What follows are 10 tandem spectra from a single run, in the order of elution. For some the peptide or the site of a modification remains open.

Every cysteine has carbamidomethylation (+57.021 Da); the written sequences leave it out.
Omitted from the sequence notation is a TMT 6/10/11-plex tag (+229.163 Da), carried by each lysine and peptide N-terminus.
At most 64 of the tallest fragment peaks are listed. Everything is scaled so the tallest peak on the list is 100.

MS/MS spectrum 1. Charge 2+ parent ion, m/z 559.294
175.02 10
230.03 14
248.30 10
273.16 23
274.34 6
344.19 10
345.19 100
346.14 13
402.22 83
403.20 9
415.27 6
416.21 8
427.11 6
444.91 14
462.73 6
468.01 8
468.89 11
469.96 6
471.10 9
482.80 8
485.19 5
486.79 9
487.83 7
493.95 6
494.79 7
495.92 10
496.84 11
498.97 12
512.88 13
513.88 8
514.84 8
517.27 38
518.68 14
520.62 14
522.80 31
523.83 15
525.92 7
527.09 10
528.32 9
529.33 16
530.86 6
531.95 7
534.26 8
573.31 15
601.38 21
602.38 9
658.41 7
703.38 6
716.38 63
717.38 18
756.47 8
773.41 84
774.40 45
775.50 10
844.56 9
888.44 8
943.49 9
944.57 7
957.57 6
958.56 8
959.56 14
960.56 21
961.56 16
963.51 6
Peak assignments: 175.02 -> y1, 402.22 -> y4, 517.27 -> y5, 703.38 -> y7, 774.40 -> y8, 344.19 -> b1, 415.27 -> b2, 601.38 -> b4, 716.38 -> b5, 844.56 -> b7, 943.49 -> b8, 573.31 -> a4, 403.20 -> y4+i, 602.38 -> b4+i, 717.38 -> b5+i, 775.50 -> y8+i
Possible identities:
1) NAADDAGVR [0.70]
Neutral mass: 1116.573 Da

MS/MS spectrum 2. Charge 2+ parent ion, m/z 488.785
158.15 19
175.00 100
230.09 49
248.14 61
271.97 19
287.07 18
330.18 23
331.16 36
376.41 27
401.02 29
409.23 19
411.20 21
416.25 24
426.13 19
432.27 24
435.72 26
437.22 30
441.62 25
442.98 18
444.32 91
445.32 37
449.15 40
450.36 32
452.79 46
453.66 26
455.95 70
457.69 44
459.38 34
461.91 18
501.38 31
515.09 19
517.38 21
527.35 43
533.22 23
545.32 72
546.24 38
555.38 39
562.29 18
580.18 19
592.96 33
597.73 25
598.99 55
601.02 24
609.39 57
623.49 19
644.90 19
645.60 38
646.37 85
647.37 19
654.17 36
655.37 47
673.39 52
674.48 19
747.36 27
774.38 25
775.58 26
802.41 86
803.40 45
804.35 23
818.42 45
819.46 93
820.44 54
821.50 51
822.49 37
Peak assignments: none
Possible identities: no peptide assigned
Neutral mass: 975.555 Da

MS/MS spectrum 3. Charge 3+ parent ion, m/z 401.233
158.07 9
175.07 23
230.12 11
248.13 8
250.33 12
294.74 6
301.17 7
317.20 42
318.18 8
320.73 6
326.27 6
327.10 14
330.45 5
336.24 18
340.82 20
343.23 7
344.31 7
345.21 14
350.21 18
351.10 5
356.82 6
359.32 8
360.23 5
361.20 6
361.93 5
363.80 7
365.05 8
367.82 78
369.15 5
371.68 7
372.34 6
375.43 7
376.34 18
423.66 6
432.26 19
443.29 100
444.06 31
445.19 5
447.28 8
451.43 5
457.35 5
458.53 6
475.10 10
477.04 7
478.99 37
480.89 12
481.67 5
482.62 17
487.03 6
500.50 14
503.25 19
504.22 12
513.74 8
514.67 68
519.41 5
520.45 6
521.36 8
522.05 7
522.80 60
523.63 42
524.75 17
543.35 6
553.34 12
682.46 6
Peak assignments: 175.07 -> y1, 317.20 -> y3, 432.26 -> y4, 503.25 -> y5, 343.23 -> b1, 250.33 -> b2^2, 350.21 -> b4^2, 443.29 -> b6^2, 478.99 -> b7^2, 514.67 -> b8^2, 158.07 -> y1-NH3, 553.34 -> b3-NH3
Possible identities:
1) LRAEADAAR [0.95]
PTMs: only the fixed ones
Molecular formula: C47[13C]4H89N16[15N]O16
Bonds covered: 7 of 8
Protein match: Uncharacterized protein (PECAL_2P01540, A0A8J2S9Q8)
Neutral mass: 1200.677 Da

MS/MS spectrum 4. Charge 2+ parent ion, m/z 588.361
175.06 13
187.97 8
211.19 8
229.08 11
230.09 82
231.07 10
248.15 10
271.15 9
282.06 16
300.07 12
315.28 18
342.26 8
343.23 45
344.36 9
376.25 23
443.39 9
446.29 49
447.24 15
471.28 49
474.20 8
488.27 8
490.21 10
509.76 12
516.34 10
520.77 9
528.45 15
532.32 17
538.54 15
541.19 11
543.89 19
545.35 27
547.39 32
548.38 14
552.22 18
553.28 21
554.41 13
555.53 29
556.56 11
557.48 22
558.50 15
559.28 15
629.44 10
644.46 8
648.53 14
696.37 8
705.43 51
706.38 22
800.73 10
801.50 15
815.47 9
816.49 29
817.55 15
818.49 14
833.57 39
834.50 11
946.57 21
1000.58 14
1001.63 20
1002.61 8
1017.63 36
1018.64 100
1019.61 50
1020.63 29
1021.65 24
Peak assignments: 376.25 -> y1, 490.21 -> y2, 547.39 -> y3, 705.43 -> y5, 833.57 -> y6, 343.23 -> b1, 471.28 -> b2, 528.45 -> b3, 629.44 -> b4, 815.47 -> y6-H2O, 315.28 -> a1, 443.39 -> a2, 548.38 -> y3+i, 706.38 -> y5+i, 834.50 -> y6+i
Possible identities:
1) LQGTGNK [0.90]
PTMs: only the fixed ones
Molecular formula: C45[13C]8H92N12[15N]2O15
Bonds covered: 6 of 6
Protein match: Coatomer subunit delta (PCAL00307_LOCUS6893, A0A7S3ZRB7)
Neutral mass: 1174.707 Da

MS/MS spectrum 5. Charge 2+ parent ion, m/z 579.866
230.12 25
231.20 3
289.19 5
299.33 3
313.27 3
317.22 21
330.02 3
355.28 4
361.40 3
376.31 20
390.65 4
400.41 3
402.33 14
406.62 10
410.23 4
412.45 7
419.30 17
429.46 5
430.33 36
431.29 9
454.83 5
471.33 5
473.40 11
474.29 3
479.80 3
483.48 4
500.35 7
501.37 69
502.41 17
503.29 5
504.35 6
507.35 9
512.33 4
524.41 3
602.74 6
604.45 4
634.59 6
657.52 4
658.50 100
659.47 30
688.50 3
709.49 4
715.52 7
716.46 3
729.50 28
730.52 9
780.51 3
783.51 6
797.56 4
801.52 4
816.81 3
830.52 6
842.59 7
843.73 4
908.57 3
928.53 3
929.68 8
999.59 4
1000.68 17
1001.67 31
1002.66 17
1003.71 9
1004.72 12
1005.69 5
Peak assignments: 376.31 -> y1, 504.35 -> y2, 658.50 -> y4, 729.50 -> y5, 842.59 -> y6, 317.22 -> b1, 430.33 -> b2, 501.37 -> b3, 783.51 -> b6, 412.45 -> b2-H2O, 483.48 -> b3-H2O, 289.19 -> a1, 402.33 -> a2, 473.40 -> a3, 431.29 -> b2+i, 502.41 -> b3+i, 659.47 -> y4+i, 730.52 -> y5+i, 843.73 -> y6+i
Possible identities:
1) SLAPGQK [0.65]
Neutral mass: 1157.717 Da

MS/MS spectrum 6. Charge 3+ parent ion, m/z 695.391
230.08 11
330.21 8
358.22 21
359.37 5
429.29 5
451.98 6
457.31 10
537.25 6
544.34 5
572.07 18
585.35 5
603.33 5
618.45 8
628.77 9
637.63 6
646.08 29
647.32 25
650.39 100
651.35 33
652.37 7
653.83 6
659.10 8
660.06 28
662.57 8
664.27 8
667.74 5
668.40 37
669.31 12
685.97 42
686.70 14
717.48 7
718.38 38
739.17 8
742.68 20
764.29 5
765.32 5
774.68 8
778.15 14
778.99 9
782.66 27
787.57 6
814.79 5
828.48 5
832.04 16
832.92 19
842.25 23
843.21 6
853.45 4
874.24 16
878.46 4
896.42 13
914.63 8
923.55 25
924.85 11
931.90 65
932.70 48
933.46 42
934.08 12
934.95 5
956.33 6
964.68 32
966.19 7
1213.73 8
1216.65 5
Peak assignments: 537.25 -> y4, 650.39 -> y5, 878.46 -> y7, 618.45 -> y8^2, 742.68 -> y10^2, 358.22 -> b1, 457.31 -> b2, 544.34 -> b3, 718.38 -> b9^2, 774.68 -> b10^2, 874.24 -> b12^2, 330.21 -> a1, 429.29 -> a2, 359.37 -> b1+i, 651.35 -> y5+i
Possible identities:
1) QVSGTM[Oxidation]KLDLAQYR [0.95]
PTMs: oxidation on M6
Molecular formula: C85[13C]8H156N22[15N]2O27S
Bonds covered: 9 of 13
Protein match: ATP synthase subunit alpha (PECAL_4P00780, A0A8J2SM38)
Neutral mass: 2083.151 Da

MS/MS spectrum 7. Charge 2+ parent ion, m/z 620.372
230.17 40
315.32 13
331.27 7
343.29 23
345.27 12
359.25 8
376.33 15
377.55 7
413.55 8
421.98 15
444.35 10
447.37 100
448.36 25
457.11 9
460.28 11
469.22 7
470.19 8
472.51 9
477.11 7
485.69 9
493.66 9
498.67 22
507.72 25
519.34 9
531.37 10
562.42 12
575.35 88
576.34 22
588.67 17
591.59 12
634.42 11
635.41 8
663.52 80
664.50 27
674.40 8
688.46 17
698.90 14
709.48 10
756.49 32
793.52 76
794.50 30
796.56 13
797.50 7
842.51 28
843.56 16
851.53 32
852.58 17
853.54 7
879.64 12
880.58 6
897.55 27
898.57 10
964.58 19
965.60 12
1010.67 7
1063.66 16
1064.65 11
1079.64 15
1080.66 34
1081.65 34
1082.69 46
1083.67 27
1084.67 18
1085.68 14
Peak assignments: 376.33 -> y1, 447.37 -> y2, 562.42 -> y3, 709.48 -> y4, 796.56 -> y5, 897.55 -> y6, 343.29 -> b1, 444.35 -> b2, 531.37 -> b3, 793.52 -> b5, 359.25 -> y1-NH3, 315.32 -> a1, 448.36 -> y2+i, 794.50 -> b5+i, 797.50 -> y5+i, 898.57 -> y6+i
Possible identities:
1) LTSFDAK [0.95]
PTMs: only the fixed ones
Molecular formula: C51[13C]8H96N10[15N]2O16
Bonds covered: 6 of 6
Protein match: Large ribosomal subunit protein bL12 C-terminal domain-containing protein (PECAL_4P22490, A0A8J2X4X0)
Neutral mass: 1238.729 Da

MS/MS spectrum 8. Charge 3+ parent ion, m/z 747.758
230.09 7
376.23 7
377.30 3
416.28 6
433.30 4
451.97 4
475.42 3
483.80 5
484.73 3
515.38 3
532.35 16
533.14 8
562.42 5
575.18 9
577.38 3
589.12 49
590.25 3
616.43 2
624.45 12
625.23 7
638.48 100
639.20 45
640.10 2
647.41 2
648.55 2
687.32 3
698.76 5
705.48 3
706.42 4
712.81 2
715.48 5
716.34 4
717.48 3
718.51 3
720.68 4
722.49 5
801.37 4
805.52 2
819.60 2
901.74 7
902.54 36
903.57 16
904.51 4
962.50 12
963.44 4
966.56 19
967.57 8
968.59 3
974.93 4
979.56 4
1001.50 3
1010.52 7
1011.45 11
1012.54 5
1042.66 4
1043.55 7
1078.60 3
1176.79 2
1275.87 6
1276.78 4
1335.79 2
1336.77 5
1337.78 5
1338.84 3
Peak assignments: 376.23 -> y1, 475.42 -> y2, 562.42 -> y3, 722.49 -> y4, 966.56 -> y6, 483.80 -> y6^2, 577.38 -> b3, 706.42 -> b4, 532.35 -> b5^2, 1176.79 -> b6, 589.12 -> b6^2, 1275.87 -> b7, 638.48 -> b7^2, 967.57 -> y6+i, 1276.78 -> b7+i
Possible identities:
1) FAEEKLVPM[Oxidation]CSVK [0.99]
PTMs: oxidation on M9
Molecular formula: C92[13C]12H172N19[15N]3O27S2
Bonds covered: 9 of 12
Protein match: Thioredoxin domain-containing protein (PECAL_3P27390, A0A8J2SHJ8)
Neutral mass: 2240.252 Da

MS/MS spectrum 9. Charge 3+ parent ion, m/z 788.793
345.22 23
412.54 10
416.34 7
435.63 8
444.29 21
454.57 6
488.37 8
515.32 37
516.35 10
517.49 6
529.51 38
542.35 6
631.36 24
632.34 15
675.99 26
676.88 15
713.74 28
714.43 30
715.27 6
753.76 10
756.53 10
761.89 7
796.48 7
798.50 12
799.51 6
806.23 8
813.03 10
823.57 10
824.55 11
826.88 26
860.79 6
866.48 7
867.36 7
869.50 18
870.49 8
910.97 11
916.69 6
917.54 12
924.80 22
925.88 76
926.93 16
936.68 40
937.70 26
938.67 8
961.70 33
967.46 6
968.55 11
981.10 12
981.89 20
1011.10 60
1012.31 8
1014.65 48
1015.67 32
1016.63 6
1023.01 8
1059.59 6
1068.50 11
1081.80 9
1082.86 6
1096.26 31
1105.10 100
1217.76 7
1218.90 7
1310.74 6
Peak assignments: 917.54 -> y8, 1014.65 -> y9, 925.88 -> y17^2, 345.22 -> b1, 444.29 -> b2, 515.32 -> b3, 798.50 -> b6, 869.50 -> b7, 968.55 -> b8, 675.99 -> b11^2, 826.88 -> b14^2, 924.80 -> b16^2, 981.10 -> b17^2, 916.69 -> y17-H2O^2, 416.34 -> a2, 516.35 -> b3+i, 799.51 -> b6+i, 870.49 -> b7+i, 1015.67 -> y9+i
Possible identities:
1) DVAPGEAVLLRPGFPVLTQR [0.99]
PTMs: only the fixed ones
Molecular formula: C105[13C]4H179N28[15N]O29
Bonds covered: 11 of 19
Protein match: Amidophosphoribosyltransferase (PECAL_6P13940, A0A8J2X3M6)
Neutral mass: 2363.357 Da

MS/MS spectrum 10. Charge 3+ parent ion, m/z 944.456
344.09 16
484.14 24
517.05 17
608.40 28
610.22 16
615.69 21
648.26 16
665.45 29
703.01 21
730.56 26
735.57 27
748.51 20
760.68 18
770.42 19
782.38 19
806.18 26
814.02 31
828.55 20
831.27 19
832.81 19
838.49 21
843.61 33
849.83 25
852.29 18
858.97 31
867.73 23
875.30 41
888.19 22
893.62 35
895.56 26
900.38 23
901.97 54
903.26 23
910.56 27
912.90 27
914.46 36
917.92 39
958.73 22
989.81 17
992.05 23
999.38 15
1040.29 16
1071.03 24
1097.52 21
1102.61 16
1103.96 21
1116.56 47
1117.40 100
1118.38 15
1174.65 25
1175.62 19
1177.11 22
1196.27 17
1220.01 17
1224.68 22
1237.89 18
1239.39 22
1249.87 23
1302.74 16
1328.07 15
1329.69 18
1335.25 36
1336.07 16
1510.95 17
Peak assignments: none
Possible identities: unidentified
Neutral mass: 2830.346 Da

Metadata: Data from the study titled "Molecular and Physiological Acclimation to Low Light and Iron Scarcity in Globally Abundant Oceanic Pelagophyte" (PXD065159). Source species: Pelagomonas calceolata. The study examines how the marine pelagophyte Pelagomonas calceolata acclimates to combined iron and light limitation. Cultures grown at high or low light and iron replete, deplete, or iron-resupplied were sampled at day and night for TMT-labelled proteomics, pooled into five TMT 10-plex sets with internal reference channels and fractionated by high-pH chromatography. Experimental condition: strain: CCMP1756; material: cells; medium: Aquil synthetic seawater; mixed conditions: iron replete, deplete and resupply at high and low light, day and night, plus pooled reference; fraction: 4. Proteolysis was carried out with trypsin. The peptide ions were fragmented by CID; the mass spectrometer was LTQ Orbitrap Velos. Fragment tolerance: 0.5 m/z.